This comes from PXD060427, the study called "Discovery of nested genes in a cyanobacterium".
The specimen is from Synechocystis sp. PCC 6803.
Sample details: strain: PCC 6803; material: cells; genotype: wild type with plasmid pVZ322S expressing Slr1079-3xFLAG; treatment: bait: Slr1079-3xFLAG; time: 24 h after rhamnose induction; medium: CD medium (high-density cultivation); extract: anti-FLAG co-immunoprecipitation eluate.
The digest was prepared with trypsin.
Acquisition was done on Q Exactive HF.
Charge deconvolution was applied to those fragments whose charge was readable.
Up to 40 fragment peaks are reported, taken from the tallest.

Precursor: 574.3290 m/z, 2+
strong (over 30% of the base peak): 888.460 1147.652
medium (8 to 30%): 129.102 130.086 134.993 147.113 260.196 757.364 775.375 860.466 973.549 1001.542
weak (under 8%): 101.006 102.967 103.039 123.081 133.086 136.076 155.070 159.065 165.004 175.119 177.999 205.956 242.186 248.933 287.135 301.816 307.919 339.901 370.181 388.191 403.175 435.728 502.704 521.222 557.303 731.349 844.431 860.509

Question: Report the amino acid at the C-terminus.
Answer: K, that is, lysine.

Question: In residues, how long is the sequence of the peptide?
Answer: 10 residues long.

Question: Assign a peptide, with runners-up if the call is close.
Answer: MRDAVTTLIK
Conf.: confident, 99%
Lower-ranked matches: none

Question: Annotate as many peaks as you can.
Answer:
* 1147.652 = precursor
* 888.460 = b8
* 147.113 = y1
* 775.375 = b7
* 130.086 = y1-NH3
* 1001.542 = b9
* 129.102 = y1-H2O
* 973.549 = a9
* 260.196 = y2
* 860.466 = a8
* 757.364 = b7-H2O
* 242.186 = y2-H2O
* 860.509 = y8
* 388.191 = b7++
* 435.728 = b8-H2O++
* 403.175 = b3

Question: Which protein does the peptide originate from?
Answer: Allophycocyanin subunit beta-18 (apcF, P74551), residues 1 to 10.

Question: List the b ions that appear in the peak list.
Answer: b3, b7, b8 and b9.